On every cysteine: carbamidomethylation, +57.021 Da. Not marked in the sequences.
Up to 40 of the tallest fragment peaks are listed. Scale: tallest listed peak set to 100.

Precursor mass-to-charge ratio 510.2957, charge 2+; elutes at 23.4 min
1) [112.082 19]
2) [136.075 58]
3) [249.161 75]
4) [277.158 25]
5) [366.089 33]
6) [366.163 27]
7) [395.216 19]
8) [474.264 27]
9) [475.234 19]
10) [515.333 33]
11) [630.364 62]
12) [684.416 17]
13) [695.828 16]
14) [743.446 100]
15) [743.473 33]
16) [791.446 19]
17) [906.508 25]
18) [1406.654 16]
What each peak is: 136.08 -> immonium Y | 249.16 -> a(2) | 277.16 -> b(2) | 515.33 -> y(4) | 630.36 -> y(5) | 743.45 -> y(6) | 906.51 -> y(7)
Putative IDs: {"IYLDVLQR": "99%"}
Molecular formula: C47H78N12O13; Monoisotopic mass: 1018.5811 Da; Mass error: -4.2 ppm; Explained intensity: 61%; Cleavages seen: 4 of 7; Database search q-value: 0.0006; Stretches of unproven order: V5-R8

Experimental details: Cleavage enzyme: trypsin. Mass spectrometer used: TripleTOF 5600.